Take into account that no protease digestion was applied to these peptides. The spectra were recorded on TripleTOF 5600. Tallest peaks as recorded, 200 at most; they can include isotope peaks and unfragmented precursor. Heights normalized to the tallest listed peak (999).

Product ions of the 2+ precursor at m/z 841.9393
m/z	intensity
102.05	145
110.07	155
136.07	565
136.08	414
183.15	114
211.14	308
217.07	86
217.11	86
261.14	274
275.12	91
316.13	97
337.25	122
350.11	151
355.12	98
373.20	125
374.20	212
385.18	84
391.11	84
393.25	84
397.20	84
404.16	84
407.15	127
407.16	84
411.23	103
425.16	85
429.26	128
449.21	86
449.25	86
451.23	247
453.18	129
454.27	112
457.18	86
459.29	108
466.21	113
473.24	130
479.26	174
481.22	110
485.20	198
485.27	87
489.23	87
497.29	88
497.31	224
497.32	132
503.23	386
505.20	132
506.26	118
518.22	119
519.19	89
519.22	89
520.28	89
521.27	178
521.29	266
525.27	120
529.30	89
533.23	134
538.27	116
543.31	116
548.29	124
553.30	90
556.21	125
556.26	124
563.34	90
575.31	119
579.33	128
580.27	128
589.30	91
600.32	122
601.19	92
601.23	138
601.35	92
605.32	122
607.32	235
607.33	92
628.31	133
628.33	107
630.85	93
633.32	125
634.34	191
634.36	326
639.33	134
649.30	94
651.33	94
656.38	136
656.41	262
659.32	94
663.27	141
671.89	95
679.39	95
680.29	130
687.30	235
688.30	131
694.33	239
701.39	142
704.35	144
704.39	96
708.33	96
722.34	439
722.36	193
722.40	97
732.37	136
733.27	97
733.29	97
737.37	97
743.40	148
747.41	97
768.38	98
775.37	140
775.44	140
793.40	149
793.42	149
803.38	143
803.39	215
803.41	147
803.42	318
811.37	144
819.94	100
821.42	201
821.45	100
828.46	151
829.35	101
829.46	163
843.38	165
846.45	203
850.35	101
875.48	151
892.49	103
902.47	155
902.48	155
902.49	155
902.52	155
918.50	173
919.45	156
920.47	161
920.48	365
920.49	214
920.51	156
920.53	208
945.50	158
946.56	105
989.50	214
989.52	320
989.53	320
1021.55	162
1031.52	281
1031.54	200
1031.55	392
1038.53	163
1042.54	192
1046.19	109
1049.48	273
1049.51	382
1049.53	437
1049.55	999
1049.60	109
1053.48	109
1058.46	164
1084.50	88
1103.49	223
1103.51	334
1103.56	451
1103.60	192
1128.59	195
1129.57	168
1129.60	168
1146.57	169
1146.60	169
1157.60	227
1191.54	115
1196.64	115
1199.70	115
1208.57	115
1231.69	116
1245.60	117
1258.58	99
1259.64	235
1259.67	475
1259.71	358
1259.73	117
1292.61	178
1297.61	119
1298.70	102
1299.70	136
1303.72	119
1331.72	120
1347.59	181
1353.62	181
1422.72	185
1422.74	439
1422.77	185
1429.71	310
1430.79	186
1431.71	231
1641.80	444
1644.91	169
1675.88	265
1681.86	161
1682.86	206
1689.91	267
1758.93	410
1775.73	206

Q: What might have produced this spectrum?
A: ELINHDVVEPLYIE, near certain, 99%

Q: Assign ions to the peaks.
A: b11 (1259.67), b6 (722.34), b9 (1049.53), b8 (920.48), b9-18 (1031.52), y2 (261.14), b5 (607.32), prec (1682.86), b7 (821.42), b10-18 (1128.59), y5 (634.34), b12 (1422.72), b10 (1146.57), b10-17 (1129.57), b10-18 isotope (1129.60), imm(H) (110.07), b8-18 (902.47), a7 (793.42), b7-18 (803.41), a1 (102.05), b6-18 (704.35), a5 (579.33), b9^2 (525.27), a8 (892.49), b5-18 (589.30)